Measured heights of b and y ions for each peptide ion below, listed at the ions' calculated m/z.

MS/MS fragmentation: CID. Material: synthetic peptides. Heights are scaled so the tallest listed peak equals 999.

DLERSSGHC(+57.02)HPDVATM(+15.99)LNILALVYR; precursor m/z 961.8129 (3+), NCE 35
m=301.151 i=4 b5++
m=311.190 i=5 y5++
m=338.182 i=87 y2
m=358.161 i=6 b3
m=373.177 i=5 b7++
m=424.274 i=13 y7++
m=437.251 i=67 y3
m=441.707 i=15 b8++
m=481.295 i=20 y8++
m=514.262 i=65 b4
m=521.722 i=35 b9++
m=550.335 i=107 y4
m=590.252 i=314 b10++
m=601.294 i=39 b5
m=611.355 i=20 y10++
m=621.372 i=206 y5
m=638.778 i=64 b11++
m=688.326 i=148 b6
m=696.292 i=999 b12++
m=697.397 i=357 y12++
m=734.456 i=358 y6
m=745.348 i=273 b7
m=745.826 i=273 b13++
m=781.344 i=492 b14++
m=804.445 i=57 y14++
m=831.868 i=121 b15++
m=847.540 i=234 y7
m=852.971 i=411 y15++
m=882.406 i=304 b8
m=905.386 i=338 b16++
m=921.501 i=144 y16++
m=961.583 i=2 y8
m=1001.516 i=74 y17++
m=1018.949 i=125 b18++
m=1042.437 i=225 b9
m=1070.046 i=81 y18++
m=1074.667 i=284 y9
m=1075.491 i=381 b19++
m=1098.556 i=59 y19++
m=1132.033 i=75 b20++
m=1167.552 i=167 b21++
m=1179.496 i=527 b10
m=1185.588 i=58 y21++
m=1221.702 i=104 y10
m=1224.094 i=95 b22++
m=1263.639 i=70 y22++
m=1273.628 i=97 b23++
m=1276.549 i=30 b11
m=1322.750 i=163 y11
m=1384.702 i=22 y24++
m=1391.576 i=44 b12
m=1393.787 i=180 y12
m=1490.644 i=26 b13
m=1492.856 i=117 y13
m=1561.681 i=11 b14
m=1607.883 i=13 y14
m=1662.729 i=4 b15
m=1704.935 i=99 y15
m=1841.994 i=2 y16

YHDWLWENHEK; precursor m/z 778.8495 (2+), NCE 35
m=276.155 i=114 y2
m=301.130 i=440 b2
m=328.654 i=87 y5++
m=358.164 i=63 b5++
m=413.214 i=241 y3
m=416.156 i=354 b3
m=451.203 i=137 b6++
m=478.235 i=52 y7++
m=527.257 i=191 y4
m=571.275 i=51 y8++
m=602.236 i=260 b4
m=628.788 i=186 y9++
m=641.275 i=158 b9++
m=656.300 i=401 y5
m=697.318 i=635 y10++
m=715.320 i=930 b5
m=842.379 i=759 y6
m=901.399 i=297 b6
m=955.463 i=396 y7
m=1030.442 i=172 b7
m=1141.542 i=519 y8
m=1144.485 i=55 b8
m=1256.569 i=999 y9
m=1281.544 i=131 b9
m=1410.586 i=57 b10

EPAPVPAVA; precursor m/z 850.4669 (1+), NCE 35
m=298.140 i=15 b3
m=357.213 i=999 y4
m=395.193 i=18 b4
m=456.282 i=10 y5
m=494.261 i=271 b5
m=553.334 i=431 y6
m=591.314 i=8 b6
m=624.372 i=124 y7
m=662.351 i=172 b7
m=721.424 i=27 y8
m=761.419 i=751 b8

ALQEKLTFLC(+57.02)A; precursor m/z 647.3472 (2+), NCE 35
m=185.128 i=6 b2
m=250.086 i=440 y2
m=313.187 i=41 b3
m=342.208 i=5 b6++
m=363.170 i=358 y3
m=442.230 i=81 b4
m=466.266 i=6 b8++
m=491.257 i=16 y8++
m=510.238 i=759 y4
m=522.808 i=93 b9++
m=555.287 i=485 y9++
m=570.325 i=152 b5
m=602.823 i=999 b10++
m=611.286 i=246 y5
m=683.409 i=260 b6
m=724.370 i=165 y6
m=784.456 i=943 b7
m=852.465 i=75 y7
m=931.525 i=580 b8
m=981.507 i=172 y8
m=1044.609 i=977 b9
m=1109.566 i=55 y9
m=1204.639 i=2 b10

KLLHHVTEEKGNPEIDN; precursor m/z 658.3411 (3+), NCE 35
m=242.186 i=6 b2
m=248.088 i=44 y2
m=315.198 i=14 b5++
m=355.270 i=9 b3
m=361.172 i=35 y3
m=364.732 i=143 b6++
m=415.256 i=45 b7++
m=479.777 i=44 b8++
m=490.214 i=8 y4
m=492.329 i=39 b4
m=508.238 i=5 y9++
m=544.298 i=39 b9++
m=572.759 i=9 y10++
m=587.267 i=153 y5
m=608.346 i=128 b10++
m=623.283 i=17 y11++
m=629.388 i=31 b5
m=636.857 i=28 b11++
m=693.878 i=592 b12++
m=701.310 i=12 y6
m=728.457 i=32 b6
m=741.347 i=37 y13++
m=742.404 i=74 b13++
m=758.332 i=18 y7
m=806.926 i=789 b14++
m=809.876 i=34 y14++
m=829.504 i=21 b7
m=863.468 i=999 b15++
m=866.418 i=49 y15++
m=886.427 i=14 y8
m=920.981 i=401 b16++
m=922.961 i=134 y16++
m=958.547 i=19 b8
m=1015.469 i=19 y9
m=1087.589 i=14 b9
m=1144.512 i=5 y10
m=1215.684 i=2 b10
m=1245.559 i=22 y11
m=1344.628 i=2 y12
m=1481.687 i=1 y13
m=1483.802 i=1 b13

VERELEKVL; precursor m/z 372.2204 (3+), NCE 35
m=132.102 i=32 y1
m=180.136 i=1 y3++
m=193.113 i=4 b3++
m=229.118 i=52 b2
m=231.170 i=20 y2
m=244.658 i=5 y4++
m=257.635 i=29 b4++
m=301.200 i=20 y5++
m=314.177 i=46 b5++
m=359.265 i=28 y3
m=365.721 i=29 y6++
m=378.698 i=15 b6++
m=385.219 i=6 b3
m=442.745 i=60 b7++
m=443.771 i=279 y7++
m=488.308 i=98 y4
m=492.280 i=143 b8++
m=508.293 i=999 y8++
m=514.262 i=22 b4
m=601.392 i=11 y5
m=627.346 i=7 b5
m=730.435 i=1 y6
m=756.389 i=9 b6
m=884.484 i=3 b7
m=886.536 i=1 y7

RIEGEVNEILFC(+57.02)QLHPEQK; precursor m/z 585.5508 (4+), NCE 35
m=200.121 i=5 b3++
m=213.447 i=4 y5+++
m=251.137 i=4 y4++
m=251.141 i=4 y6+++
m=270.192 i=16 b2
m=275.171 i=12 y2
m=293.153 i=1 b5++
m=293.828 i=2 y7+++
m=319.666 i=23 y5++
m=342.687 i=23 b6++
m=347.171 i=2 y8+++
m=376.208 i=13 y6++
m=396.194 i=29 y9+++
m=399.235 i=98 b3
m=399.709 i=98 b7++
m=404.214 i=6 y3
m=433.889 i=119 y10+++
m=440.238 i=16 y7++
m=456.257 i=150 b4
m=464.230 i=421 b8++
m=471.583 i=110 y11+++
m=501.267 i=66 y4
m=514.598 i=24 y12+++
m=520.253 i=93 y8++
m=520.772 i=713 b9++
m=552.612 i=215 y13+++
m=577.314 i=144 b10++
m=585.299 i=1 b5
m=585.635 i=1 y14+++
m=593.787 i=744 y9++
m=613.645 i=5 b15+++
m=628.649 i=7 y15+++
m=638.326 i=17 y5
m=647.656 i=6 y16+++
m=650.329 i=999 y10++
m=650.848 i=944 b11++
m=684.367 i=177 b6
m=706.871 i=520 y11++
m=728.365 i=14 y18+++
m=730.864 i=5 b12++
m=731.697 i=15 b18+++
m=751.410 i=13 y6
m=771.393 i=200 y12++
m=794.893 i=13 b13++
m=798.410 i=51 b7
m=828.414 i=148 y13++
m=851.435 i=30 b14++
m=877.948 i=5 y14++
m=879.468 i=10 y7
m=919.965 i=1 b15++
m=927.453 i=203 b8
m=942.470 i=7 y15++
m=968.491 i=3 b16++
m=1033.012 i=1 b17++
m=1035.502 i=1 y17++
m=1039.499 i=4 y8
m=1040.537 i=53 b9
m=1153.621 i=6 b10

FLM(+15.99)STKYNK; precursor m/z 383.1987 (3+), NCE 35
m=131.081 i=3 y2++
m=147.113 i=10 y1
m=212.613 i=3 y3++
m=261.156 i=119 y2
m=261.160 i=119 b2
m=327.184 i=9 y5++
m=370.701 i=68 y6++
m=408.195 i=14 b3
m=424.219 i=33 y3
m=444.218 i=999 y7++
m=444.220 i=999 b7++
m=495.227 i=2 b4
m=500.760 i=602 y8++
m=552.314 i=7 y4
m=596.275 i=3 b5
m=653.362 i=6 y5
m=724.370 i=3 b6
m=740.394 i=16 y6
m=887.429 i=2 y7
m=887.433 i=2 b7